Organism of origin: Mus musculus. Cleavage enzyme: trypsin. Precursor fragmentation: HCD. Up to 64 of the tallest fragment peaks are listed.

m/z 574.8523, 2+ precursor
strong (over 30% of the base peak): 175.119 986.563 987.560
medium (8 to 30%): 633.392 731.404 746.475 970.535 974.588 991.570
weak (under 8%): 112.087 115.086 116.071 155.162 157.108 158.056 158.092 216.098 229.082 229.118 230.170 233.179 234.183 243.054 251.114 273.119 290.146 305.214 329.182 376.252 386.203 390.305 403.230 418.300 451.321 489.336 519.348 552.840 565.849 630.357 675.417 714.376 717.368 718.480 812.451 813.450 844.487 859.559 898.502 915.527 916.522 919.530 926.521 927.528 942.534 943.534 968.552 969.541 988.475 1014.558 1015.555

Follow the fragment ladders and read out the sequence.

A precursor at m/z 574.8523 with charge 2+ means a neutral mass of 1147.690 Da.

y fragments, read from the C-terminus, starting with one water and one proton (19.018):
y1 175.119: +156.101 = R
y2 290.146: +115.027 = D
y3 403.230: +113.084 = L/I
y? 630.357: +227.127 = a gap that could be A + R, or L/I + N, or Q + V
y? 731.404: +101.047 = T
Step from the final y ion to the whole peptide (MH+): 417.29 = L/I with the terminal +304.21

From the N-terminus, the b series, with one proton (1.007) as its origin:
b1 418.300: +417.293 = L/I with the terminal +304.21
b2 519.348: +101.048 = T
b? 633.392: +114.044 = a mass that would fit N, or G + G
b? 746.475: +113.083 = L/I
b? 859.559: +113.084 = L/I
b? 974.588: +115.029 = D
Final b -> MH+ less water: 156.10 = R

Together the steps give (+304.21)-LT{114.044}LLDR, with each open stretch written as its mass. L stands for leucine or isoleucine, which have the same mass.

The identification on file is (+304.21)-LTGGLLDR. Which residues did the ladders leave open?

114.044 Da is GG, whose residues add up to 114.043.
Calculated mass 1147.689 Da; observed 1147.690 Da.

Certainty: 99%
Assigned peaks:
- y1, 175.119
- y2, 290.146
- y3, 403.230
- y6, 630.357
- y7, 731.404
- b1, 418.300
- b2, 519.348
- b4, 633.392
- b5, 746.475
- b6, 859.559
- b7, 974.588
- y1-H2O, 157.108
- y1-NH3, 158.092
- y2-NH3, 273.119
- y3-NH3, 386.203
- y7-NH3, 714.376
- a1, 390.305
- a5, 718.480
- parent-H2O 2+, 565.849
- int TGG, 216.098
- int TGGL, 329.182
- Imm-R-NH3, 112.087
- whole tag, 305.214